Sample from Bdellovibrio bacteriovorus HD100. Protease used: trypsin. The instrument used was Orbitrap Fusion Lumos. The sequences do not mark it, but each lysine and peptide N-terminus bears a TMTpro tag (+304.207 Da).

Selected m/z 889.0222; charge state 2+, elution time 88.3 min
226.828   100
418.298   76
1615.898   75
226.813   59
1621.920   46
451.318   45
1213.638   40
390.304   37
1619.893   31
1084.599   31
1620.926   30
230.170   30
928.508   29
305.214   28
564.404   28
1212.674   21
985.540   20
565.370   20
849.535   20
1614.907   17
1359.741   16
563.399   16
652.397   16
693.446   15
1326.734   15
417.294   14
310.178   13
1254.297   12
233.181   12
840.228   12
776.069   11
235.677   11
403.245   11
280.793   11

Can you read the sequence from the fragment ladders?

The precursor sits at m/z 889.0222 with charge 2+, so the neutral mass is 1776.030 Da.

Start at 19.018 (water plus a proton) and follow the y series from the C-terminus:
y1 451.318: +432.300 = K(+304.21)
y2 564.404: +113.086 = L/I
y3 693.446: +129.042 = E
y? 849.535: +156.089 = a gap that may be R, or G + V (this step gives no order)
y? 1212.674: +363.139 = an open gap
y? 1359.741: +147.067 = F
Remainder from the last y ion to MH+: 417.30 = L/I with the terminal +304.21

The b series goes from the N-terminus, and its starting value is a proton (1.007):
b1 418.298: +417.291 = L/I with the terminal +304.21
b2 565.370: +147.072 = F
b3 652.397: +87.027 = S
b5 928.508: +276.111 = a gap that may be E + F (this step gives no order)
b6 985.540: +57.032 = G
b7 1084.599: +99.059 = V
b8 1213.638: +129.039 = E
b9 1326.734: +113.096 = L/I
From: last b ion; to: whole peptide (MH+ - H2O); difference: 432.29 = K(+304.21)

What the steps support is LFS(276.111 Da)GVELK; they leave the rest open. L is written for L/I.

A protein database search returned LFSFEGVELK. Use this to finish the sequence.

FE weighs 276.111, for the gap of 276.111.
Calculated mass 1776.032 Da; observed 1776.030 Da.

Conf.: 99%
Peak assignments: 305.214 = intact tag, 390.304 = a1, 418.298 = b1, 451.318 = y1, 564.404 = y2, 565.370 = b2, 652.397 = b3, 693.446 = y3, 849.535 = y5, 928.508 = b5, 985.540 = b6, 1084.599 = b7, 1212.674 = y8, 1213.638 = b8, 1326.734 = b9, 1359.741 = y9